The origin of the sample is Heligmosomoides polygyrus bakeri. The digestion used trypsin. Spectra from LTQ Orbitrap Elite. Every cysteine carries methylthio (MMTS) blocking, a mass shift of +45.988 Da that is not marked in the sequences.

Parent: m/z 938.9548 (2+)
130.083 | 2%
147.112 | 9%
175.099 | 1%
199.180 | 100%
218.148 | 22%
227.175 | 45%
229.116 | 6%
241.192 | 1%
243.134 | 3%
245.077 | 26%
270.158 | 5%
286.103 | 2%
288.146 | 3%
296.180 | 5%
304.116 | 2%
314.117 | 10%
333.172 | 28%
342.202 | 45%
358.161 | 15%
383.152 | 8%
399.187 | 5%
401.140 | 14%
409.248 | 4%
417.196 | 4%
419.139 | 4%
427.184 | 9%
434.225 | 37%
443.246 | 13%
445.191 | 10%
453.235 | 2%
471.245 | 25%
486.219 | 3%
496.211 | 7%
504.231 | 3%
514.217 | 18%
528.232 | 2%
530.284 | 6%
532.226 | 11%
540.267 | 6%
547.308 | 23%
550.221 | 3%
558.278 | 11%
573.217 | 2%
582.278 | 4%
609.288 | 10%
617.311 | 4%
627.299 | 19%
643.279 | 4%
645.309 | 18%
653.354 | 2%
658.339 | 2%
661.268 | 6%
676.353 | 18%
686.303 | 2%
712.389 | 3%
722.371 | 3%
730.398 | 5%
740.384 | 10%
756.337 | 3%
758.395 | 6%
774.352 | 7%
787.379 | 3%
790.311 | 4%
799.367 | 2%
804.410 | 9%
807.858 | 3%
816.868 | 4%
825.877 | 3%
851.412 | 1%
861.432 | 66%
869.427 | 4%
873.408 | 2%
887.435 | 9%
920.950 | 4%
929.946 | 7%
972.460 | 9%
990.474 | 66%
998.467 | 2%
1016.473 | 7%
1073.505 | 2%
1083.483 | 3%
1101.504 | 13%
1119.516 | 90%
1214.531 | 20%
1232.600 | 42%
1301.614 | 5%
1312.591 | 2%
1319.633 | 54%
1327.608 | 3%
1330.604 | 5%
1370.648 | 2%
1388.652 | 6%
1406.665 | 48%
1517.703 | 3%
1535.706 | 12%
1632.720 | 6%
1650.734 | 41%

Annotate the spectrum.
147.112 (y(1)) | 218.148 (y(2)) | 434.225 (y(4)) | 547.308 (y(5)) | 676.353 (y(6)) | 804.410 (y(7)) | 861.432 (y(8)) | 990.474 (y(9)) | 1119.516 (y(10)) | 1232.600 (y(11)) | 1319.633 (y(12)) | 1406.665 (y(13)) | 1535.706 (y(14)) | 1650.734 (y(15)) | 825.877 (y(15)^2+) | 227.175 (b(2)) | 342.202 (b(3)) | 471.245 (b(4)) | 558.278 (b(5)) | 645.309 (b(6)) | 758.395 (b(7)) | 887.435 (b(8)) | 1016.473 (b(9)) | 1073.505 (b(10)) | 1330.604 (b(12)) | 417.196 (y(4)-NH3) | 530.284 (y(5)-NH3) | 658.339 (y(6)-H2O) | 787.379 (y(7)-NH3) | 972.460 (y(9)-H2O) | 1101.504 (y(10)-H2O) | 1301.614 (y(12)-H2O) | 1388.652 (y(13)-H2O) | 1517.703 (y(14)-H2O) | 1632.720 (y(15)-H2O) | 816.868 (y(15)-H2O^2+) | 873.408 (y(16)-H2O^2+) | 453.235 (b(4)-H2O) | 540.267 (b(5)-H2O) | 627.299 (b(6)-H2O) | 740.384 (b(7)-H2O) | 869.427 (b(8)-H2O) | 998.467 (b(9)-H2O) | 1312.591 (b(12)-H2O) | 199.180 (a(2)) | 617.311 (a(6)) | 730.398 (a(7)) | 929.946 (precursor-H2O^2+) | 229.116 (int(ID)) | 243.134 (int(LE)) | 245.077 (int(DE)) | 286.103 (int(ESS-H2O)) | 304.116 (int(ESS)) | 358.161 (int(IDE)) | 419.139 (int(DESS)) | 445.191 (int(IDES))

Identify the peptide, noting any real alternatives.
{"LIDESSLEEGQELTDAK": "confident, 99%"}